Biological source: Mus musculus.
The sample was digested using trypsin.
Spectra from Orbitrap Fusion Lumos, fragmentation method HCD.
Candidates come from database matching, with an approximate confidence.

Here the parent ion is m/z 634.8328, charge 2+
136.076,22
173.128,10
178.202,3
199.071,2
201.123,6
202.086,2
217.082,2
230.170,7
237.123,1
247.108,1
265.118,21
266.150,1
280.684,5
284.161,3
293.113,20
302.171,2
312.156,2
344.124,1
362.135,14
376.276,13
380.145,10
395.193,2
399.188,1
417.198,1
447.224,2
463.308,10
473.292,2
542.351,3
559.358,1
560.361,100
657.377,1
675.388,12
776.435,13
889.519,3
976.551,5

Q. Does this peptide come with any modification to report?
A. Yes. Modification list: a TMT 6/10/11-plex tag on K9.

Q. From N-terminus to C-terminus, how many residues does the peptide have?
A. It has 9 residues.

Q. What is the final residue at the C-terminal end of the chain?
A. K = lysine.

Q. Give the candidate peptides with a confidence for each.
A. YESLTDPSK[TMT6plex]
Reliability: 99%

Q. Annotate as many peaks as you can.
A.
imm. Y	136.076
SL-28 internal	173.128
ES-18 internal	199.071
SL internal	201.123
ES internal	217.082
cleaved tag	230.170
a2	265.118
SLT-18 internal	284.161
b2	293.113
SLT internal	302.171
b3-18	362.135
y1	376.276
b3	380.145
SLTD internal	417.198
y2	463.308
y3-18	542.351
y3	560.361
y4-18	657.377
y4	675.388
y5	776.435
y6	889.519
y7	976.551

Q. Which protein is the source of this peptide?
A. Heat shock protein HSP 90-alpha (Hsp90aa1, P07901), residues 61 to 69 (shared; other genes: 1).

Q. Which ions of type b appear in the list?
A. b2 and b3.

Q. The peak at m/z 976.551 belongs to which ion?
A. For m/z 976.551, the assignment is y7: the last 7 residues (SLTDPSK), charge 1+.

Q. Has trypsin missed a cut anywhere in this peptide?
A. Count: 0.